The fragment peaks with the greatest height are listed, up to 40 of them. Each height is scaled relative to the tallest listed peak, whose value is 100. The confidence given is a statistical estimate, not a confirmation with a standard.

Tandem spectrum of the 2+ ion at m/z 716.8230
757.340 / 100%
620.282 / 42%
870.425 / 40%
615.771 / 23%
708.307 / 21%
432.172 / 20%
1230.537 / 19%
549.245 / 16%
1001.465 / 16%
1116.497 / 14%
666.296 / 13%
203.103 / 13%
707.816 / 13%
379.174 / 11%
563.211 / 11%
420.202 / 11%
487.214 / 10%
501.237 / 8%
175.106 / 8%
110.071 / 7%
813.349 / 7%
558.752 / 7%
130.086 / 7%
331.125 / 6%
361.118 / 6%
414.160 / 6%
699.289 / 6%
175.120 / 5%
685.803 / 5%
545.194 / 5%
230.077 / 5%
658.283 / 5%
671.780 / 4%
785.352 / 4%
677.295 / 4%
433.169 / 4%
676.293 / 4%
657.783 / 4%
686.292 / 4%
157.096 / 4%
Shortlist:
- TTNDMIHAENMR (very strong)
PTMs: none
Calculated monoisotopic mass: 1431.6235 Da
Precursor error: +5.6 ppm
Intensity explained: 89%
Cleavages seen: 10 of 11
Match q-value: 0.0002
Peak assignments: 175.120 is y1, 420.202 is y3, 549.245 is y4, 620.282 is y5, 757.340 is y6, 379.174 is y6++, 870.425 is y7, 1001.465 is y8, 501.237 is y8++, 1116.497 is y9, 558.752 is y9++, 1230.537 is y10, 615.771 is y10++, 666.296 is y11++, 203.103 is b2, 432.172 is b4, 563.211 is b5, 676.293 is b6, 813.349 is b7, 657.783 is y11-NH3++, 414.160 is b4-H2O, 658.283 is b6-H2O, 175.106 is a2, 707.816 is prec-H2O++, 708.307 is prec-NH3++, 230.077 is int. ND, 331.125 is int. TND, 361.118 is int. NDM, 110.071 is Imm-H

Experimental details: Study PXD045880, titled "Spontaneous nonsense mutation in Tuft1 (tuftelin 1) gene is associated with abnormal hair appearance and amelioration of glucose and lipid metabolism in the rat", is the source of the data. Taxonomy: Rattus norvegicus. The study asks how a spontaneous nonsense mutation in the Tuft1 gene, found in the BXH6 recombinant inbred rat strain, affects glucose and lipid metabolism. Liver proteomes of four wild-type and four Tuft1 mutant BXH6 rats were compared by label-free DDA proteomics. Digestion: trypsin. Fragmentation was carried out by HCD, with Orbitrap Exploris 480 as the instrument.